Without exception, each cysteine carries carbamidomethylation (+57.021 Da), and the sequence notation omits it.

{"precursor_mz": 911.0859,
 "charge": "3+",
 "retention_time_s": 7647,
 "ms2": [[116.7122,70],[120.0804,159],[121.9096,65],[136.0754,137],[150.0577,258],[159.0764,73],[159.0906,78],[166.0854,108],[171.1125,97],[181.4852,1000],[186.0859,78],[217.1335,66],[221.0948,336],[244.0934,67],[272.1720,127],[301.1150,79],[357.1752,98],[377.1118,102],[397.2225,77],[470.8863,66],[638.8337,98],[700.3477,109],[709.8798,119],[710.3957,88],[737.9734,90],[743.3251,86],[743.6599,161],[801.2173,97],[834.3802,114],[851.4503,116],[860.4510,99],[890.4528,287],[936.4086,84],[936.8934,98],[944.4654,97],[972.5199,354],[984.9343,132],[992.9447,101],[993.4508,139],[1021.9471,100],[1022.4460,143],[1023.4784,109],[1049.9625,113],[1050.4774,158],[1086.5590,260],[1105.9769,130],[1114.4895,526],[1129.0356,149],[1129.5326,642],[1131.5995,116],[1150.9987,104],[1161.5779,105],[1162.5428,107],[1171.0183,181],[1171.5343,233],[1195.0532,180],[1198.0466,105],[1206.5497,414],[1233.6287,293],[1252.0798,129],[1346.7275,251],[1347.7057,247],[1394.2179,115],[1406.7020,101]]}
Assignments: 150.06 [y1]; 221.09 [y2]; 860.45 [y8]; 186.09 [b2]; 301.12 [b3]; 936.41 [b16 2+]; 992.94 [b17 2+]; 1049.96 [b18 2+]; 1114.49 [b19 2+]; 1171.02 [b20 2+]; 1206.55 [b21 2+]; 1105.98 [b19-NH3 2+]; 1198.05 [b21-NH3 2+]; 357.18 [internal-INE]; 993.45 [b17 2+ 13C]
Best hit: GQDMETEAHQNKLEEMINELAVAM (90%)
Chemical formula: C112H183N31O42S3
Calculated mass: 2730.2299 Da
Bonds covered: 10 of 23
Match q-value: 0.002
Source protein: Transmembrane emp24 domain-containing protein 2 (TMED2, Q15363)
Protein's organism: Homo sapiens
Peptide ends: one end was not made by the enzyme

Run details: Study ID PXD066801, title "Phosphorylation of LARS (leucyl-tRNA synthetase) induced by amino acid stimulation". Sample organism: Homo sapiens. The study asks which post-translational modifications leucyl-tRNA synthetase (LARS) acquires when cells are stimulated with amino acids, linked to its lysosomal, mTORC1-activating role. FLAG-tagged LARS expressed in HEK293T cells was affinity-purified after 24 h amino acid starvation or after 1 h amino acid restimulation, and the LARS gel band was analysed for phosphorylation. Conditions of this sample: strain: HEK293T; material: cells; genotype: overexpression of FLAG-tagged LARS; extract: anti-FLAG affinity purification, in-gel digest of LARS band. Digestion was done with trypsin. MS used: Orbitrap Eclipse.